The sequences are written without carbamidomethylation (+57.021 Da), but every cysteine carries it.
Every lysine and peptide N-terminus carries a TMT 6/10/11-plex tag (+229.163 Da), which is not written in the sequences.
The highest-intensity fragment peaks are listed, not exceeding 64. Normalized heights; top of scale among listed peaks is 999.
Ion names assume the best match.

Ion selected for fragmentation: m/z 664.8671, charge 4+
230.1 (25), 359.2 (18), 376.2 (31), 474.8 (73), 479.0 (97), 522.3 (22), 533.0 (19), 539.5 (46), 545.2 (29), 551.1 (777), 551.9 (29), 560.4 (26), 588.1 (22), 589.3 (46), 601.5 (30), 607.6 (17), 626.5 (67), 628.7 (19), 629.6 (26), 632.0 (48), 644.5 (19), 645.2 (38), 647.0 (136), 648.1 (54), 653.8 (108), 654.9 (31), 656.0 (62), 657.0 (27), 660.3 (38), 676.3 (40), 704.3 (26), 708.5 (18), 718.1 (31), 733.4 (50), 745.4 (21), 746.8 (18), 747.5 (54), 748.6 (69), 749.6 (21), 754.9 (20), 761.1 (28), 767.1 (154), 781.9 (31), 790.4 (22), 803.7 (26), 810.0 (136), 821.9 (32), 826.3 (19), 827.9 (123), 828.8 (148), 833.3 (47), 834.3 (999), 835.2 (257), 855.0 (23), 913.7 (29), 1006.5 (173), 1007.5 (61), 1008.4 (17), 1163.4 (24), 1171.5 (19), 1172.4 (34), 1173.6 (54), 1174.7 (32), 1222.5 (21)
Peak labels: 376.2 y1 +K; 733.4 y2 +K; 834.3 y3 +T; 474.8 y4^2 +N; 551.1 y8^3; 767.1 y14^3; 676.3 b4; 1006.5 b7 +SQD; 1222.5 b9 +SE; 790.4 b10^2 +K; 855.0 b11^2 +E; 835.2 y3 isotope; 1007.5 b7 isotope
Interpretation: ETSESQDSEKENTKK
Estimated confidence: secure
Modified residues: only the fixed ones
Monoisotopic mass: 2655.4374 Da
Mass error: +0.7 ppm
Bonds covered: 9 of 14
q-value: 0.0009
Protein match: Small ribosomal subunit protein mS31 (MRPS31, Q92665)
Order taken from the database: T2-E4, S5-D7, S8-E9

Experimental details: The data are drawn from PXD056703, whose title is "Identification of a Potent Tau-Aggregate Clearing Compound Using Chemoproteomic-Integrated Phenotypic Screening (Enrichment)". Source species: Homo sapiens. Conditions of this sample: strain: SH-SY5Y; material: cell lysate; extract: streptavidin enrichment of probe-labelled proteins. Peptides were produced with trypsin as the protease. The instrument in this experiment was Orbitrap Fusion Lumos; ions were fragmented by CID. Fragments were measured at unit resolution, so match them within 0.5 m/z.